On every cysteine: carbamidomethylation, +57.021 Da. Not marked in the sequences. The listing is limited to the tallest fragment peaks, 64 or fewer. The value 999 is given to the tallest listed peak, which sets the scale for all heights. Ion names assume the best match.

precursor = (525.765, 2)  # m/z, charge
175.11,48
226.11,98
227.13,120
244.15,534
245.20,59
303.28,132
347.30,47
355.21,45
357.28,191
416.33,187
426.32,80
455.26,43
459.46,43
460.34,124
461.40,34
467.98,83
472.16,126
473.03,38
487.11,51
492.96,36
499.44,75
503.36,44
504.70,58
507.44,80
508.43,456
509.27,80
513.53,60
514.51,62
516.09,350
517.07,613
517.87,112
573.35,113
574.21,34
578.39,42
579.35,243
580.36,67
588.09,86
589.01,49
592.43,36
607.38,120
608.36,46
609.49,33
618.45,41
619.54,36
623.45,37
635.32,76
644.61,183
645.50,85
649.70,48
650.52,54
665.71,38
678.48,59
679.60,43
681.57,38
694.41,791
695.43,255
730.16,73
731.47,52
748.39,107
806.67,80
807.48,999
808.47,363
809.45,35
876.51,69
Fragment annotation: 807.48 (y6), 694.41 (y5), 517.07 (precursor-H2O^2), 244.15 (b2), 808.47 (y6 isotope), 695.43 (y5 isotope), 579.35 (y4), 357.28 (b3), 416.33 (y3), 303.28 (y2), 472.16 (b4), 227.13 (b2-NH3), 748.39 (b6), 226.11 (b2-H2O), 635.32 (b5), 876.51 (b7), 580.36 (y4 isotope), 731.47 (b6-NH3), 175.11 (y1), 455.26 (b4-NH3), 473.03 (b4 isotope)
Sequence: DQLDYLQR 99%
Modifications: none; Formula: C45H71N13O16; Theoretical neutral mass: 1049.5142 Da; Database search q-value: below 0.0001

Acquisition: Biological source: Magallana gigas. Experimental condition: material: gill mitochondria; extract: phosphoprotein-enriched mitochondrial proteins. Protease: trypsin. Low-resolution MS/MS; allow 0.5 m/z on fragment masses.